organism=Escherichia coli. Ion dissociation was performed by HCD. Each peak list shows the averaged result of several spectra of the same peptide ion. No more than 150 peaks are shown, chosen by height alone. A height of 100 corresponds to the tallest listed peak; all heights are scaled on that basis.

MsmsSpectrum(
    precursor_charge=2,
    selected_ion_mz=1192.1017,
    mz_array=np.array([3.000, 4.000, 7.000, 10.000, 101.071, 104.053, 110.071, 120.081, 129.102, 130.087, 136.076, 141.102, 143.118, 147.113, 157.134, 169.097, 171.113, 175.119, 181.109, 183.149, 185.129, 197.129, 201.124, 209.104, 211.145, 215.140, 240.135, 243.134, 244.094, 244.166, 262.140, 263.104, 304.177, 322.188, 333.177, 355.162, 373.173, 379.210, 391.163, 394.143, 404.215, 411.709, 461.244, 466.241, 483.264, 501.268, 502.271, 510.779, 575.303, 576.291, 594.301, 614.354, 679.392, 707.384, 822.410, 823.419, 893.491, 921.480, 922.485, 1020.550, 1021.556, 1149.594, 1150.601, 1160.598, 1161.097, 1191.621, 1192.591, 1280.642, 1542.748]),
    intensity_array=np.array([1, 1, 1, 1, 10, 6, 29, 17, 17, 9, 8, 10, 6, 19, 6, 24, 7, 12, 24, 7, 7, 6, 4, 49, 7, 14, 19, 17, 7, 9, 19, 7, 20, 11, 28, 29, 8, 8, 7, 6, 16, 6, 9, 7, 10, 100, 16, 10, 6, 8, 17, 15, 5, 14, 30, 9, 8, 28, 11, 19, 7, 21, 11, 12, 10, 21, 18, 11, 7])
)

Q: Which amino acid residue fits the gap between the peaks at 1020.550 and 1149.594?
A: The spacing comes out at 129.044. That corresponds to glutamate (E), residue mass 129.043.

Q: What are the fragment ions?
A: 147.11: y1 +K | 262.14: y2 +D | 333.18: y3 +A | 404.22: y4 +A | 501.27: y5 +P | 614.35: y6 +I | 209.10: b2 +HA | 322.19: b3 +L | 379.21: b4 +G | 466.24: b5 +S | 594.30: b6 +Q | 707.38: b7 +I | 822.41: b8 +D | 921.48: b9 +V | 1020.55: b10 +V | 1149.59: b11 +E | 575.30: b11 2+ | 1280.64: b12 +M | 129.10: y1-H2O | 130.09: y1-NH3 | 304.18: b3-H2O | 576.29: b6-H2O | 181.11: a2 | 679.39: a7 | 893.49: a9 | 141.10: internal PA-CO | 143.12: internal LG-CO | 157.13: internal AL-CO | 169.10: internal PA | 171.11: internal LG | 183.15: internal IP-CO | 185.13: internal AL | 211.15: internal IP | 240.14: internal PAA | 244.09: internal DQ | 263.10: internal FD | 355.16: internal PAAD | 391.16: internal FDQ | 394.14: internal MFD | 101.07: imm(Q) | 104.05: imm(M) | 110.07: imm(H) | 120.08: imm(F) | 502.27: y5 13C | 823.42: b8 13C | 922.49: b9 13C | 1021.56: b10 13C | 1150.60: b11 13C

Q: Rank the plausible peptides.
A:
  HALGSQIDVVEMFDQVIPAADK 99%